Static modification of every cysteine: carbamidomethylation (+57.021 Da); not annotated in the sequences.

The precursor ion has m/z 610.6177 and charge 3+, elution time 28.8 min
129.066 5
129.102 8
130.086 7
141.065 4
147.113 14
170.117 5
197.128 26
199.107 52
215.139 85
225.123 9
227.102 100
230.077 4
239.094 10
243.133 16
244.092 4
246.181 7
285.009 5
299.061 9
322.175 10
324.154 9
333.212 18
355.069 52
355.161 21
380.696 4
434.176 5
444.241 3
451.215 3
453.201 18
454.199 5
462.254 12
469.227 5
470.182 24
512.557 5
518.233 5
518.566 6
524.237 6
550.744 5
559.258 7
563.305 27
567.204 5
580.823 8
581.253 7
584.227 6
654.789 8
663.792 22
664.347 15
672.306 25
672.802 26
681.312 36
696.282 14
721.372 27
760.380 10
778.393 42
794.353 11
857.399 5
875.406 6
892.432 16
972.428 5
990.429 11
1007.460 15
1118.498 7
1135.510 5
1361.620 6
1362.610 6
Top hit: ELPEPEQDNGGTTESVK (prob. 99%)
Mods: none; Elemental formula: C75H120N20O33; Measured neutral mass: 1828.831 Da; Order not shown by the fragments: E1-L2, P3-E4, P5-E6
Annotation: 147.113: y1, 246.181: y2, 333.212: y3, 462.254: y4, 563.305: y5, 664.347: y6, 721.372: y7, 778.393: y8, 892.432: y9, 1007.460: y10, 1135.510: y11, 1361.620: y13, 681.312: y13²⁺, 794.353: y15²⁺, 243.133: b2, 469.227: b4, 129.102: y1-H2O, 130.086: y1-NH3, 444.241: y4-H2O, 760.380: y8-H2O, 380.696: y8-H2O²⁺, 875.406: y9-NH3, 990.429: y10-NH3, 1118.498: y11-NH3, 559.258: y11-H2O²⁺, 672.306: y13-H2O²⁺, 672.802: y13-NH3²⁺, 225.123: b2-H2O, 322.175: b3-H2O, 451.215: b4-H2O, 215.139: a2, 199.107: int. PE-CO, 227.102: int. PE, 230.077: int. DN, 244.092: int. QD, 324.154: int. PEP, 355.161: int. PEQ, 581.253: int. PEPEQ, 584.227: int. PEQDN, 696.282: int. PEPEQD

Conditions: The sample originates from Homo sapiens. MS/MS fragmentation: HCD.